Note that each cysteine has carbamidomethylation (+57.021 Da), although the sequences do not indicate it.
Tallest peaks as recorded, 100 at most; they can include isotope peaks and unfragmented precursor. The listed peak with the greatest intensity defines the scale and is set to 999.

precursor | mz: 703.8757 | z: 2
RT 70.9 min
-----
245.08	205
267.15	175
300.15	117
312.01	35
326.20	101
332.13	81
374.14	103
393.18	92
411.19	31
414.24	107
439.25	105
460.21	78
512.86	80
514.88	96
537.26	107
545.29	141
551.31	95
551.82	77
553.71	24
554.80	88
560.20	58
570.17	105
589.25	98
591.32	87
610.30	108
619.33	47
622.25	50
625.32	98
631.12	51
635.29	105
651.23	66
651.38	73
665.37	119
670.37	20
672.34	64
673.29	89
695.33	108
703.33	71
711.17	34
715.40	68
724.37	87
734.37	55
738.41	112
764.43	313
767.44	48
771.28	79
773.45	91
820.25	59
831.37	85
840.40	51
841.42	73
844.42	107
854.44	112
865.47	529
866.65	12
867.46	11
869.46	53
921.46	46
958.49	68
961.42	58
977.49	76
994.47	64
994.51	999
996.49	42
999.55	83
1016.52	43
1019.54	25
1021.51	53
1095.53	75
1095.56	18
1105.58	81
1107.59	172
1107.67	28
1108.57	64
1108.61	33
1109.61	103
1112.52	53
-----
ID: DALLETVNYLQK, 99%
Chemical formula: C63H103N15O21
Monoisotopic mass: 1405.7453 Da
Intensity explained: 32%
Cleavages seen: 5 of 11
Protein's organism: Bos taurus
Assignments:
300.15  b3
551.31  y4
625.32  b6-H2O
764.43  y6
865.47  y7
977.49  y8-NH3
994.51  y8
1107.59  y9

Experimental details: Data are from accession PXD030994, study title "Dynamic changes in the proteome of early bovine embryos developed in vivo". The origin of the sample is Bos taurus. Proteolysis: trypsin. The instrument used was timsTOF Pro.